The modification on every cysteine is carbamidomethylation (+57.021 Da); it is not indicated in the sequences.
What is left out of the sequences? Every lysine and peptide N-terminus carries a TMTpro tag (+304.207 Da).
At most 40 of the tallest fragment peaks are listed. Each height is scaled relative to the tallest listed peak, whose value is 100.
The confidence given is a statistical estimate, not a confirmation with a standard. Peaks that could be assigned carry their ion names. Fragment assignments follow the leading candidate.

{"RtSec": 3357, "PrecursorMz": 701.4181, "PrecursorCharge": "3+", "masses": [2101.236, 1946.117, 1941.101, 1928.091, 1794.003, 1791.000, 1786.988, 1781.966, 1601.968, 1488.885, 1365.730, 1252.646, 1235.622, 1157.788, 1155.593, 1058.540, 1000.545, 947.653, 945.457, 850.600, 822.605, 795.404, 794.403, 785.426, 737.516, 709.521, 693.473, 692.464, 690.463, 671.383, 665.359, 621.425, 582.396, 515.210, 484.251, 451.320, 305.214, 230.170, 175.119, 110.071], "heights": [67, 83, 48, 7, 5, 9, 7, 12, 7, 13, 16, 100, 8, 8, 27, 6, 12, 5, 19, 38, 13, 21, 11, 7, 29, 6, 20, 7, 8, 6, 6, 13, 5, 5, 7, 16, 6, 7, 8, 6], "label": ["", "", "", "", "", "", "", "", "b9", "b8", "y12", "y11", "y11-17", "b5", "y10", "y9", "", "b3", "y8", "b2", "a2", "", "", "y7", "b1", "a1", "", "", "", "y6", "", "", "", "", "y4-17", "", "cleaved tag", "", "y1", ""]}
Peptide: KLPPICNGLPTQR
Match probability: 99%
Next best: n/a
Mods: only the fixed ones; Chemical formula: C81[13C]14H162N22[15N]4O24S; Monoisotopic mass: 2101.2327 Da; Precursor error: -0.1 ppm; Matched intensity: 47%; Backbone bonds with an ion: 10 of 12; Taxon: Rattus norvegicus; Measured neutral mass: 2101.232 Da; Residues whose order the peaks leave open: P10-Q12

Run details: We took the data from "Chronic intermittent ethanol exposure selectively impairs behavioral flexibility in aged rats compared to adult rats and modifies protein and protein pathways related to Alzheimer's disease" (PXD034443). Biological source: Rattus norvegicus. Recorded for this sample: material: hippocampus; time: young adult (8 weeks old at start); tmt mix: ethanol gavage and water gavage rats; fraction: 21. Protease for the digest: trypsin. MS/MS acquired on Q Exactive HF.